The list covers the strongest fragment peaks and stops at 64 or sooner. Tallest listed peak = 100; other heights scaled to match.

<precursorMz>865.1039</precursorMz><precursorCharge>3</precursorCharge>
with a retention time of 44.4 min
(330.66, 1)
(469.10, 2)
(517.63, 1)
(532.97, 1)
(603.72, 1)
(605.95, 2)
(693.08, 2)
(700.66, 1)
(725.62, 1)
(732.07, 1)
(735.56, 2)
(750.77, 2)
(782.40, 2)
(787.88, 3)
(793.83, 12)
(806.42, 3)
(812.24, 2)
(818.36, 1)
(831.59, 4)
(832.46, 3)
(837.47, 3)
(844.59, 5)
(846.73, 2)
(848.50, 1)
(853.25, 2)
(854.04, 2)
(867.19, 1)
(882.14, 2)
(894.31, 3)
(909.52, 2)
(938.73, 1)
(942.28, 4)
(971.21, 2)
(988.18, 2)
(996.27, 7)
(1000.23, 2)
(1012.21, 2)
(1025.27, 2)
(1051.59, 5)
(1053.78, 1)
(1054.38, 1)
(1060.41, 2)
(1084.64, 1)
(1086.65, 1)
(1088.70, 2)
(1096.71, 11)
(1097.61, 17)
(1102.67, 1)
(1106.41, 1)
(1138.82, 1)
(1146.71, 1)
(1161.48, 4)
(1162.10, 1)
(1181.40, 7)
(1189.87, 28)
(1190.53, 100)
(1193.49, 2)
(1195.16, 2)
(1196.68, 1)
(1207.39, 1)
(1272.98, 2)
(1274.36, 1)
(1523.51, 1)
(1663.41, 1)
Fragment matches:
806.42 y7
996.27 y17^2
1096.71 y19^2 +SD
1161.48 y20^2 +E
1190.53 y21^2 +G
793.83 y21^3
831.59 y22^3 +I
894.31 b16^2
750.77 b14-H2O^2
Peptide: TIGESDDNVSEEELRLIMSQSLK, very strong
Monoisotopic mass: 2592.2589 Da
Explained intensity: 50%
Protein match: CBS domain containing-hemolysin-like protein (C8U37_10130, A0A2T5IQU8)
Species: Trichococcus patagoniensis
Order not fixed by the main ion series: S5-D6, D7-L16, I17-K23

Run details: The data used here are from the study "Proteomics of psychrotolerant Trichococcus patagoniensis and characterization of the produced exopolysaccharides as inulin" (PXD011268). Sampled organism(s): Trichococcus patagoniensis. Sample details: strain: DSM 18806T; material: cells; treatment: growth at 0 °C; extract: French press lysate, in-gel tryptic digest; fraction: gel slice b. Proteolytic enzyme: trypsin. The spectra come from LTQ Orbitrap, and fragmentation was by CID. MS2 resolution: low (0.5 m/z tolerance).